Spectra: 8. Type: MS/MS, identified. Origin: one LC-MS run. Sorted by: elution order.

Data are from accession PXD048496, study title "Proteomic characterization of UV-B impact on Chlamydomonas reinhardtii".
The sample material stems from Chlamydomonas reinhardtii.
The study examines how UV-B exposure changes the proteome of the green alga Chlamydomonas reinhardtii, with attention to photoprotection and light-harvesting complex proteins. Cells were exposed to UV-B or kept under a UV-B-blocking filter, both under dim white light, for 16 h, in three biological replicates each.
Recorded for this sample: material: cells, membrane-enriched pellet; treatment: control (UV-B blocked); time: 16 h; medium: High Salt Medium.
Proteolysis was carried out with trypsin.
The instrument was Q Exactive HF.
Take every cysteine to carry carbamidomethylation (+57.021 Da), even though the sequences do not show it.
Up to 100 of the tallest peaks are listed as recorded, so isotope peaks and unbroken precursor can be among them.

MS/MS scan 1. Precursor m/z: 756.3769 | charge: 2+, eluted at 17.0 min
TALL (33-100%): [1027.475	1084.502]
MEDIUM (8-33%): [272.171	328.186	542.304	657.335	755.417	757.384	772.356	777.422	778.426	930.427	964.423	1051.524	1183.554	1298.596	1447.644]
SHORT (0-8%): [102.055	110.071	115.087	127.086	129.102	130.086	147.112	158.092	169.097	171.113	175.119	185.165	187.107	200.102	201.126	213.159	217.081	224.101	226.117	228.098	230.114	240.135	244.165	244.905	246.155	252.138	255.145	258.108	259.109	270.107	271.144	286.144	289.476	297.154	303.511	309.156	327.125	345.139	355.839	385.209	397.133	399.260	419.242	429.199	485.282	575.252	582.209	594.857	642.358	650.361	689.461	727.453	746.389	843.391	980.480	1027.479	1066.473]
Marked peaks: [(175.12, "y(1)"), (246.16, "y(2)"), (485.28, "y(5)"), (542.30, "y(6)"), (657.34, "y(7)"), (772.36, "y(8)"), (843.39, "y(9)"), (930.43, "y(10)"), (1027.48, "y(11)"), (1084.50, "y(12)"), (1298.60, "y(14)"), (213.16, "b(2)"), (328.19, "b(3)"), (158.09, "y(1)-NH3"), (185.17, "a(2)"), (169.10, "PA internal"), (226.12, "GPA internal"), (240.14, "PAA internal"), (270.11, "DGP internal"), (297.15, "GPAA internal")]
Putative peptide: LVDVGPSADDGPAAAR at M+1
Confidence in the match: very strong, 99%
Calculated mass: 1509.7423 Da
Bonds covered: 12 of 15
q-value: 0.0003

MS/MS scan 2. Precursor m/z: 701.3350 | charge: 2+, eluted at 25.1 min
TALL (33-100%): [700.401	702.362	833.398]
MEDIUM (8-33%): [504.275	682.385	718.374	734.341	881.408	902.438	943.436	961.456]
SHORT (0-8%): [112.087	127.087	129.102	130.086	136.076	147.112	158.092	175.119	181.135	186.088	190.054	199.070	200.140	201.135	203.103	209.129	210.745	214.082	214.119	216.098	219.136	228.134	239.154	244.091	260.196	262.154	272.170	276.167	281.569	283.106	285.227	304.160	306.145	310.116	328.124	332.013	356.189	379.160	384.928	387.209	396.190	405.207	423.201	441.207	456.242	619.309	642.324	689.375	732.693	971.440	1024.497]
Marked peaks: [(175.12, "y(1)"), (276.17, "y(2)"), (405.21, "y(3)"), (504.28, "y(4)"), (619.31, "y(5)"), (718.37, "y(6)"), (833.40, "y(7)"), (961.46, "y(8)"), (214.08, "b(2)"), (328.12, "b(3)"), (441.21, "b(4)"), (158.09, "y(1)-NH3"), (943.44, "y(8)-H2O"), (310.12, "b(3)-H2O"), (423.20, "b(4)-H2O"), (186.09, "a(2)"), (200.14, "NL-CO internal"), (216.10, "QD-CO internal"), (228.13, "NL internal"), (244.09, "QD internal"), (356.19, "NLQ internal"), (456.24, "LQDV internal"), (112.09, "R-NH3 immonium")]
Putative peptide: [Formyl]-NANLQDVDVETR
Confidence in the match: strong, 85%
Calculated mass: 1400.6532 Da
Mass error: +1.6 ppm
Bonds covered: 10 of 11
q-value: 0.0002

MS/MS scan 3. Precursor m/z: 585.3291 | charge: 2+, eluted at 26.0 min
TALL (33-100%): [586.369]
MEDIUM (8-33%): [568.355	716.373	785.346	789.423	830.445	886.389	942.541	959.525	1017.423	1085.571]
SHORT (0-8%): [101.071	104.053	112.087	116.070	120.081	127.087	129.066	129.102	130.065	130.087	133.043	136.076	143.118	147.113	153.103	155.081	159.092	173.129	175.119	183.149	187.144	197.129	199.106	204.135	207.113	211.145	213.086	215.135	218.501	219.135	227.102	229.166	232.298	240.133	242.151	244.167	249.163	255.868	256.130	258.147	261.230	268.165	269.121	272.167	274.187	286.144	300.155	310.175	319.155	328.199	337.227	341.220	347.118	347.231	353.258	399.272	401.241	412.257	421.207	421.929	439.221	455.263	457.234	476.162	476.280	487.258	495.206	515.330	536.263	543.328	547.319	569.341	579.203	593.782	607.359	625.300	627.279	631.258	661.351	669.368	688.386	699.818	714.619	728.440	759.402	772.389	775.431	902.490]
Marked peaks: [(147.11, "y(1)"), (347.23, "y(3)"), (476.28, "y(4)"), (547.32, "y(5)"), (661.35, "y(6)"), (789.42, "y(8)"), (902.49, "y(9)"), (959.53, "y(10)"), (211.15, "b(2)"), (268.17, "b(3)"), (129.10, "y(1)-H2O"), (130.09, "y(1)-NH3"), (772.39, "y(8)-NH3"), (183.15, "a(2)"), (242.15, "LGA internal"), (341.22, "LGLG internal")]
Putative peptide: PLGLGANAESLK
Confidence in the match: very strong, 99%
Calculated mass: 1168.6452 Da
Mass error: -1.3 ppm
Bonds covered: 8 of 11
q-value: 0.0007

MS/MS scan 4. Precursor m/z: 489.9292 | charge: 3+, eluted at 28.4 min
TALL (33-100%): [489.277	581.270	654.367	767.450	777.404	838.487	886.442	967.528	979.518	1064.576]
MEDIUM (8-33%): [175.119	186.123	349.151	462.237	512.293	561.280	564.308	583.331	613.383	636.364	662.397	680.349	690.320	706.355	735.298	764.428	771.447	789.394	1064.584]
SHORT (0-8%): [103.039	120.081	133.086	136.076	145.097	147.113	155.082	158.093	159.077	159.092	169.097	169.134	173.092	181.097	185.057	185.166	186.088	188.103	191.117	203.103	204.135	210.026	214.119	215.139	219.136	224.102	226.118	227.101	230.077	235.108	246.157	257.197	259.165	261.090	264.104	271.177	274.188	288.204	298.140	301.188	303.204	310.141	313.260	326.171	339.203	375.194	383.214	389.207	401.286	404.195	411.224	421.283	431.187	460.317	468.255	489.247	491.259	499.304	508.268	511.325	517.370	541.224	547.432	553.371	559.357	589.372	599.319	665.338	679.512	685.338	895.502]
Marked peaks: [(175.12, "y(1)"), (246.16, "y(2)"), (375.19, "y(3)"), (188.10, "y(3)^2+"), (561.28, "y(4)"), (690.32, "y(5)"), (789.39, "y(6)"), (886.44, "y(7)"), (468.26, "b(4)"), (158.09, "y(1)-NH3"), (226.12, "b(2)-NH3"), (564.31, "b(5)-NH3"), (159.09, "W immonium")]
Putative peptide: NKPQLPVEWEAR at M+1
Confidence in the match: very strong, 99%
Calculated mass: 1465.7678 Da
Bonds covered: 8 of 11
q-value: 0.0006

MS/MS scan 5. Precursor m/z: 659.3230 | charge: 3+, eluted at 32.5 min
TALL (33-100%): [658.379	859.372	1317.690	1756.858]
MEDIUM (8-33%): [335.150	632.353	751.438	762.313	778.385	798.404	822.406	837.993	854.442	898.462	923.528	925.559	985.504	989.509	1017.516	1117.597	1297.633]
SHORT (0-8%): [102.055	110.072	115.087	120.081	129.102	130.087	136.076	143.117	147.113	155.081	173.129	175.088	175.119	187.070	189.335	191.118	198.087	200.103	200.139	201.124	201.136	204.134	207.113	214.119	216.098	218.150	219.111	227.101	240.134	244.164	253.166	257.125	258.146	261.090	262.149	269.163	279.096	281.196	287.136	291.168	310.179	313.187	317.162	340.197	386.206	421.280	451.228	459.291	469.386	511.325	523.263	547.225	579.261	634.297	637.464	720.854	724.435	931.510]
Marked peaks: [(175.12, "y(1)"), (335.15, "y(2)"), (547.23, "y(4)"), (762.31, "y(6)"), (859.37, "y(7)"), (1756.86, "y(15)"), (219.11, "b(2)"), (854.44, "b(8)"), (1017.52, "b(9)"), (1297.63, "b(12)-NH3"), (191.12, "a(2)"), (523.26, "PGRPD internal"), (120.08, "F immonium"), (136.08, "Y immonium")]
Putative peptide: FAPGRPDLYVPTNPDCR at M+1
Confidence in the match: very strong, 99%
Calculated mass: 1973.9418 Da
Bonds covered: 8 of 16
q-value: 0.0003

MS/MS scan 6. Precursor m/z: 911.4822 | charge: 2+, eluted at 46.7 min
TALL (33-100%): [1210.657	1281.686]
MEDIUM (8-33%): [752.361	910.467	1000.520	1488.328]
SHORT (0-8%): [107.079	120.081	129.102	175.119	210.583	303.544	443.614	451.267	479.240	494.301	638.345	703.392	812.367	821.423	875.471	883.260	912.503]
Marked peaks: [(175.12, "y(1)"), (703.39, "y(7)"), (1000.52, "y(10)"), (1210.66, "y(12)"), (1281.69, "y(13)")]
Putative peptide: GPGAGAQAPLPAEGALVMGR at M+2
Confidence in the match: strong, 90%
Calculated mass: 1818.9411 Da
Bonds covered: 5 of 19
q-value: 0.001

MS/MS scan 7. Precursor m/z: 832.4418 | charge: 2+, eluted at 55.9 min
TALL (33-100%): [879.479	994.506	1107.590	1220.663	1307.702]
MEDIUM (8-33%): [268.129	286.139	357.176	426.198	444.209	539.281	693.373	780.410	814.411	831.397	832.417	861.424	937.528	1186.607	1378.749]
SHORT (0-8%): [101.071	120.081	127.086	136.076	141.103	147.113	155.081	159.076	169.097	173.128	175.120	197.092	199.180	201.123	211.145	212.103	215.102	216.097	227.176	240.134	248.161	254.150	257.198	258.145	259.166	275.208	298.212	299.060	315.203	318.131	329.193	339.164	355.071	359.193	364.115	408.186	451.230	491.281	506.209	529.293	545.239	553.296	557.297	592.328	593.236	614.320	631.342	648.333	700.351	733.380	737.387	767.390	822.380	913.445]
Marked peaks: [(147.11, "y(1)"), (275.21, "y(2)"), (491.28, "y(4)"), (592.33, "y(5)"), (693.37, "y(6)"), (780.41, "y(7)"), (879.48, "y(8)"), (994.51, "y(9)"), (1107.59, "y(10)"), (1220.66, "y(11)"), (1307.70, "y(12)"), (1378.75, "y(13)"), (215.10, "b(2)"), (286.14, "b(3)"), (357.18, "b(4)"), (444.21, "b(5)"), (557.30, "b(6)"), (257.20, "y(2)-H2O"), (197.09, "b(2)-H2O"), (268.13, "b(3)-H2O"), (339.16, "b(4)-H2O"), (426.20, "b(5)-H2O"), (539.28, "b(6)-H2O"), (767.39, "b(8)-H2O"), (258.15, "a(3)"), (159.08, "SA internal"), (173.13, "SL-CO internal"), (199.18, "LL-CO internal"), (201.12, "SL internal"), (227.18, "LL internal"), (318.13, "TTD internal")]
Putative peptide: [Formyl]-VSAASLLDVSTTTDKK
Confidence in the match: strong, 85%
Calculated mass: 1662.8676 Da
Mass error: +0.9 ppm
Bonds covered: 13 of 15
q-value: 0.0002

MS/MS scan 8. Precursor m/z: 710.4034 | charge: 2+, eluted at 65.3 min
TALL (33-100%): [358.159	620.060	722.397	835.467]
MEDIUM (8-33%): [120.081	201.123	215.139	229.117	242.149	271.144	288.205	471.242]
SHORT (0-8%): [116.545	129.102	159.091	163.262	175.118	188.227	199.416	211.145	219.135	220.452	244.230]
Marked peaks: [(175.12, "y(1)"), (288.21, "y(2)"), (722.40, "y(6)"), (835.47, "y(7)"), (229.12, "b(2)"), (358.16, "b(3)"), (471.24, "b(4)"), (201.12, "a(2)")]
Putative peptide: DLELLLAHPELR at M+1
Confidence in the match: very strong, 99%
Calculated mass: 1417.7929 Da
Bonds covered: 7 of 11
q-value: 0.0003